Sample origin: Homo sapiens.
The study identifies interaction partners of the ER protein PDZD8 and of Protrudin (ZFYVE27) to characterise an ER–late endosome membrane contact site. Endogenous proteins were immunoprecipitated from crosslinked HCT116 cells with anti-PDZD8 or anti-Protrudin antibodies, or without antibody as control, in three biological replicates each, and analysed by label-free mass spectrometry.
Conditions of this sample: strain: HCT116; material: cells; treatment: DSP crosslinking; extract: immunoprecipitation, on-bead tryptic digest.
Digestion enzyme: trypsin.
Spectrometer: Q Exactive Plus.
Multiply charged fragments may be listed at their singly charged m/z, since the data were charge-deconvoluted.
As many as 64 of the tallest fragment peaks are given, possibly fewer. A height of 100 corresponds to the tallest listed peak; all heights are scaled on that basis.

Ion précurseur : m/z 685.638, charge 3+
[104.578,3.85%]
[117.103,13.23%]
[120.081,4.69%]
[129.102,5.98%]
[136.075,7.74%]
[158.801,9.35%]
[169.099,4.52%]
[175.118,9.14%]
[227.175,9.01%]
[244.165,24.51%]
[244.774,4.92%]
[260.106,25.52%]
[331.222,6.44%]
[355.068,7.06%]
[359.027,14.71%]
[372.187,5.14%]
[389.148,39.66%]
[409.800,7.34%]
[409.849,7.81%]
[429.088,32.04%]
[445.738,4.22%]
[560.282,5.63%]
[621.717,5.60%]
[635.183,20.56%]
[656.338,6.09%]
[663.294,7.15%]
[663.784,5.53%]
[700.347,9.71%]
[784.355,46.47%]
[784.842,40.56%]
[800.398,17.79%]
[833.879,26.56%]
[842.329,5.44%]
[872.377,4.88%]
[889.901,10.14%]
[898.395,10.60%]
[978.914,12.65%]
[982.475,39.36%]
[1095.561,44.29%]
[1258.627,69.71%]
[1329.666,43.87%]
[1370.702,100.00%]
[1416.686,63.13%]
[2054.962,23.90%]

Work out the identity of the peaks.
* 1258.627 = y10
* 1416.686 = y12
* 784.355 = y13²⁺
* 1095.561 = y9
* 1329.666 = y11
* 389.148 = b3
* 982.475 = y8
* 833.879 = y14²⁺
* 260.106 = b2
* 898.395 = y15²⁺
* 889.901 = y15-NH3²⁺
* 700.347 = y12-NH3²⁺
* 175.118 = y1
* 136.075 = imm. Y
* 331.222 = y2
* 656.338 = y11-H2O²⁺
* 560.282 = y4

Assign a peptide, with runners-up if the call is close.
1. VC(cam)EVC(triox)SAYLGLHDNDRR, highly likely, 90%